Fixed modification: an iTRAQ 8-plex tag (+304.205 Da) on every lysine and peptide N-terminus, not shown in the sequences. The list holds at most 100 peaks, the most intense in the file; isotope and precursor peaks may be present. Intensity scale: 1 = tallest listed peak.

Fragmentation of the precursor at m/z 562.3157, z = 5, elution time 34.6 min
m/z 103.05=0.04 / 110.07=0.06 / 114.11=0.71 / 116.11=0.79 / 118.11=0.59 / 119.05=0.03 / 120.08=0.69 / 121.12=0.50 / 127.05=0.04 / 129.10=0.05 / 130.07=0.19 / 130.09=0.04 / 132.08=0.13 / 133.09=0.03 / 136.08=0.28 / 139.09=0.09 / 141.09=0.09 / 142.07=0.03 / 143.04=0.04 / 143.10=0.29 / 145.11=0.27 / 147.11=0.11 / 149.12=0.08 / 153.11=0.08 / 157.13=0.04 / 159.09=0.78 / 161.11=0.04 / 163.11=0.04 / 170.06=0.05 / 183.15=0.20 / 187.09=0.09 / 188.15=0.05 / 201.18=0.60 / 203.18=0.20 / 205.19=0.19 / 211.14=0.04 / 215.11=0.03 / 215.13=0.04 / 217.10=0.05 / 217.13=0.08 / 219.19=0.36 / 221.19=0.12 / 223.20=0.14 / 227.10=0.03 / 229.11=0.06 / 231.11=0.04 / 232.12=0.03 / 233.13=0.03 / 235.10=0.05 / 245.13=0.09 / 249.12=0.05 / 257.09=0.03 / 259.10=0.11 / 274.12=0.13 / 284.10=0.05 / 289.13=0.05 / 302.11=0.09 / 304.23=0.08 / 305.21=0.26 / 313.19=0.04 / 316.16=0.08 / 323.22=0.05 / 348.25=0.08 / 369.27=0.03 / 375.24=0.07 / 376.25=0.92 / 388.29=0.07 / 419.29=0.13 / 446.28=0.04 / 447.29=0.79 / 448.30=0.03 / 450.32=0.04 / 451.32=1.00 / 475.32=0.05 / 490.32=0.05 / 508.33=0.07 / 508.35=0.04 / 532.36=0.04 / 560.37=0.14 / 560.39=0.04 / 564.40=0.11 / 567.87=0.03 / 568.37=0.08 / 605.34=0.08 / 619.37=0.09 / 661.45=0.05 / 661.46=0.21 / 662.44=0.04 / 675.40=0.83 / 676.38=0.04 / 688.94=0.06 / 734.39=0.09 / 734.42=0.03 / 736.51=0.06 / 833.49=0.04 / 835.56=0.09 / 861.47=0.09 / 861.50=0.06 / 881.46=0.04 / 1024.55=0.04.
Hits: {"AAIDWFDGKEFSGNPIK": "99%"}
PTMs: only the fixed ones
Intensity explained: 56%
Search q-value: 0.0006
Protein: FUS RNA binding protein (FUS, A0ABI7YYH2)
Location: 339-355
Identified fragments:
114.11 reporter
116.11 reporter
118.11 reporter
121.12 reporter
159.09 Imm-W
183.15 int(PI-CO)
211.14 int(PI)
217.10 int(FS-H2O)
235.10 int(FS)
259.10 int(SGN)
274.12 int(DW-CO)
302.11 int(DW)
305.21 intact tag
348.25 a1
376.25 b1
419.29 a2
447.29 b2
451.32 y1
560.37 b3
564.40 y2
619.37 int(GKE)
661.46 y3
675.40 b4
861.47 b5

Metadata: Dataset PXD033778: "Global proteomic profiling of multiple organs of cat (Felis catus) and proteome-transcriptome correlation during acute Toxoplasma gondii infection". Derived from Felis catus. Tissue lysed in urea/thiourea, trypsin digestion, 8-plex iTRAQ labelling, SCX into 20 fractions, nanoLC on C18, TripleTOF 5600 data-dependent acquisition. The sample: time: 7 days post-infection. The enzyme used for digestion was trypsin. Source instrument: TripleTOF 5600.